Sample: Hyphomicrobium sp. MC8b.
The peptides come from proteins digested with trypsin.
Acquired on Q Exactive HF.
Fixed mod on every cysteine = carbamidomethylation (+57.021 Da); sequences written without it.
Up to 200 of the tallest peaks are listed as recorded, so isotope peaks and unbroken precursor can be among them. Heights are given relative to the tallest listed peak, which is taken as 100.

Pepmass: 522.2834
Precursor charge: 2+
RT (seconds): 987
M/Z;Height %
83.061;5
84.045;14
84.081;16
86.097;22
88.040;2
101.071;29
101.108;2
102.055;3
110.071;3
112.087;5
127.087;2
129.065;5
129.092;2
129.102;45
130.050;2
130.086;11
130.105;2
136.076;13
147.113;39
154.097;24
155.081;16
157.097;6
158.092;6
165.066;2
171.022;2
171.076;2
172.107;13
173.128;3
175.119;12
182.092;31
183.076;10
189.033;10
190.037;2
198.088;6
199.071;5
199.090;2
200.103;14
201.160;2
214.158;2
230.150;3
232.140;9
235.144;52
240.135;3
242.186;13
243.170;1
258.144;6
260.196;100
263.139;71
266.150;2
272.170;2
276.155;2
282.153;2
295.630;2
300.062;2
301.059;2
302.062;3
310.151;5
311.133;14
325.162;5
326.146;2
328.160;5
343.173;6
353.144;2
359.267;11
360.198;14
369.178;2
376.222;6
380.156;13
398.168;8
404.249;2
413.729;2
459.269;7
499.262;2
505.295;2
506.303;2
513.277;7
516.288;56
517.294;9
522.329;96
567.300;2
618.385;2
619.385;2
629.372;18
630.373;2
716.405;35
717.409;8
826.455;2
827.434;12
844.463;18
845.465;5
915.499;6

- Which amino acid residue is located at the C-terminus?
  R, arginine.

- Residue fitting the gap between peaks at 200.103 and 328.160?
  It works out to 128.057, which fits glutamine (Q) (residue mass 128.059).

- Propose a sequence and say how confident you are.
  QAQSLGVQGR (very strong, 99%)

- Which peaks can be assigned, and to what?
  {"175.12": "y1 +R", "232.14": "y2 +G", "360.20": "y3 +Q", "459.27": "y4 +V", "516.29": "y5 +G", "629.37": "y6 +L", "716.41": "y7 +S", "844.46": "y8 +Q", "915.50": "y9 +A", "200.10": "b2 +QA", "328.16": "b3 +Q", "158.09": "y1-NH3", "343.17": "y3-NH3", "499.26": "y5-NH3", "826.46": "y8-H2O", "827.43": "y8-NH3", "413.73": "y8-H2O++", "182.09": "b2-H2O", "183.08": "b2-NH3", "310.15": "b3-H2O", "311.13": "b3-NH3", "398.17": "b4-NH3", "101.07": "a1", "172.11": "a2", "513.28": "prec-H2O++", "240.14": "int(SLG-H2O)", "258.14": "int(SLG)", "84.05": "Q-NH3 immonium", "86.10": "L/I immonium", "112.09": "R-NH3 immonium", "517.29": "y5 iso1", "630.37": "y6 iso1", "717.41": "y7 iso1", "845.47": "y8 iso1"}

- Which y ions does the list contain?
  y1, y2, y3, y4, y5, y6, y7, y8 and y9.

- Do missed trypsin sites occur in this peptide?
  No, none.

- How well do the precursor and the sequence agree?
  The theoretical m/z is 522.2833, which gives an error of +0.3 ppm.